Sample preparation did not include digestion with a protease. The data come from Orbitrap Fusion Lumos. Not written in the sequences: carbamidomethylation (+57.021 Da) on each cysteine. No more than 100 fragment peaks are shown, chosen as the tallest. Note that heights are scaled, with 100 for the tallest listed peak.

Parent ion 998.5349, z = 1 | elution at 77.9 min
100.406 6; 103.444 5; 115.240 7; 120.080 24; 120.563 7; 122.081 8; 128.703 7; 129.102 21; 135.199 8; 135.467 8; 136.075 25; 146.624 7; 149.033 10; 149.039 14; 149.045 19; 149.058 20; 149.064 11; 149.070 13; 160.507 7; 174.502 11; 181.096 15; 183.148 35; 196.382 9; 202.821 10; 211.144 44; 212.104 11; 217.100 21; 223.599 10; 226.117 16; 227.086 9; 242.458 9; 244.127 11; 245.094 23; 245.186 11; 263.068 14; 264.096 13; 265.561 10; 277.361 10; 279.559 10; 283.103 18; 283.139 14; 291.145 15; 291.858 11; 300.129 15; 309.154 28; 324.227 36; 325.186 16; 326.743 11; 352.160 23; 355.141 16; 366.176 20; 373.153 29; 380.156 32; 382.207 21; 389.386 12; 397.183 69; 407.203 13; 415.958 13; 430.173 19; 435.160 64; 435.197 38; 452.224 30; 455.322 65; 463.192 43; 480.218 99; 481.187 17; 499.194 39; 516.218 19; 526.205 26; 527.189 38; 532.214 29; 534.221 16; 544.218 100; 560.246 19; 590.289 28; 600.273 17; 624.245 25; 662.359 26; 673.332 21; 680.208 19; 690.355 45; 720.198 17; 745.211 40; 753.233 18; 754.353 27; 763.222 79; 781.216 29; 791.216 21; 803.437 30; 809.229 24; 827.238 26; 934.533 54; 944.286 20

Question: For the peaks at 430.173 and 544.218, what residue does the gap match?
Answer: A gap of 114.045 fits asparagine (N), residue mass 114.043.

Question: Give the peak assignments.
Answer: b2-CH4SO 181.096, a2 217.100, b2 245.094, y2 245.186, b3-CH4SO 309.154, b4-CH4SO 366.176, b3 373.153, b4 430.173, y4 455.322, b5-CH4SO 480.218, b5-H2O 526.205, b5-NH3 527.189, b5 544.218, b6-NH3 624.245, b7-CH4SO 690.355, b7 754.353, b8-CH4SO 803.437, prec-CH4SO 934.533

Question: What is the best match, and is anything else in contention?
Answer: M[Oxidation]PQGNPLLL
Posterior probability: 0.99
Next best: -

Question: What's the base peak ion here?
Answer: What appears at m/z 544.218 is b5, namely the first 5 residues (MPQGN), charge 1+.

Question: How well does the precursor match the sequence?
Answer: Calculated m/z: 998.5339; error: +1.0 ppm.